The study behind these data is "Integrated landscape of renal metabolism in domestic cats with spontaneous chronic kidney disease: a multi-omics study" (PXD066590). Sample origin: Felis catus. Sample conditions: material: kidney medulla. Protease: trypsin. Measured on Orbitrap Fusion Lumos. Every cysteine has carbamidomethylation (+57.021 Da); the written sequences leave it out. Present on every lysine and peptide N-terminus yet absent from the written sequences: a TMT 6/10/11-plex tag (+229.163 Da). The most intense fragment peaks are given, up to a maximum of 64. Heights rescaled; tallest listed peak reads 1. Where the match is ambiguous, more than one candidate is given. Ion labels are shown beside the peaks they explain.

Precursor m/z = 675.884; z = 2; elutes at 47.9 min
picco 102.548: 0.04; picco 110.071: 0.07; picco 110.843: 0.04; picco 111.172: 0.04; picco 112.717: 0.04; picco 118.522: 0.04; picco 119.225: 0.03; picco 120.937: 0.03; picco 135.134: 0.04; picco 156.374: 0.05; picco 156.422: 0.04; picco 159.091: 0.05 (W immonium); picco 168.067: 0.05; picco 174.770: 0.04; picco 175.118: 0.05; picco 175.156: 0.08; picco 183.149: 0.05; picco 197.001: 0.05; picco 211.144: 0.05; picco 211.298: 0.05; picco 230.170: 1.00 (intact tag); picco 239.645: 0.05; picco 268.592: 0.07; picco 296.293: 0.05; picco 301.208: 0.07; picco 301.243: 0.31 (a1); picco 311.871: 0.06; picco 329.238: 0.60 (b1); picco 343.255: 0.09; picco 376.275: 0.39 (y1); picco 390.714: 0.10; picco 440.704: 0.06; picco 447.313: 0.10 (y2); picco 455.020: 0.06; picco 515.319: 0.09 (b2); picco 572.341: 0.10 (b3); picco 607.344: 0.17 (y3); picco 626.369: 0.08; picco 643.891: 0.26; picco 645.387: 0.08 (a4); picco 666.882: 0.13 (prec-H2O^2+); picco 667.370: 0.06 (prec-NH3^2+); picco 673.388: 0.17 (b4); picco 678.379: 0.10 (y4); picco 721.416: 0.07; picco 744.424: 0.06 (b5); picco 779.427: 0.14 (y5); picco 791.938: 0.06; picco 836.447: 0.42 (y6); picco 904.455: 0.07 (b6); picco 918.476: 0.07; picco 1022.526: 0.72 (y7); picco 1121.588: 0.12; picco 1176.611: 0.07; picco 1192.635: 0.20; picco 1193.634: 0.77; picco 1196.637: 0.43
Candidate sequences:
1. VWGTACAK (almost certain)
PTMs: only the fixed ones
Monoisotopic mass: 1349.7531 Da
Share of listed intensity explained: 57%
Precursor neutral mass: 1349.753 Da